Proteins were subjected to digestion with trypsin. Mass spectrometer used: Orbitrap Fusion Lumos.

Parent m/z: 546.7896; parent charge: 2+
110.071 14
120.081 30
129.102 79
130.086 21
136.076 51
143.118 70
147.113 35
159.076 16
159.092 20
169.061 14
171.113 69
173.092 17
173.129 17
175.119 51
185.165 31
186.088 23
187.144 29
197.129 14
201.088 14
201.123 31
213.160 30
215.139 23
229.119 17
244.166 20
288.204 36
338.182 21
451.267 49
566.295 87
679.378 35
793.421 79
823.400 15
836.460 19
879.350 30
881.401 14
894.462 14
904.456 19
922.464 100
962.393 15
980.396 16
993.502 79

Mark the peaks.
y1 +R at 175.119; y2 +Y at 338.182; y3 +I at 451.267; y4 +D at 566.295; y5 +I at 679.378; y6 +N at 793.421; y7 +E at 922.464; y8 +A at 993.502; b2 +VA at 171.113; y7-H2O at 904.456; a2 at 143.118; internal AE-CO at 173.092; internal AE at 201.088; internal ID-CO at 201.123; internal ID at 229.119; imm Y at 136.076

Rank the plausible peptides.
VAENIDIYR
Estimated probability: 0.99
Could also be: -

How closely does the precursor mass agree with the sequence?
The mass error is +3.2 ppm, as the calculated m/z is 546.7878.

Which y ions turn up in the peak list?
y1, y2, y3, y4, y5, y6, y7 and y8.

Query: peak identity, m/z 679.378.
The peak at m/z 679.378 belongs to y5, i.e. the last 5 residues (IDIYR), charge 1+.

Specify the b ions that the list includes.
b2.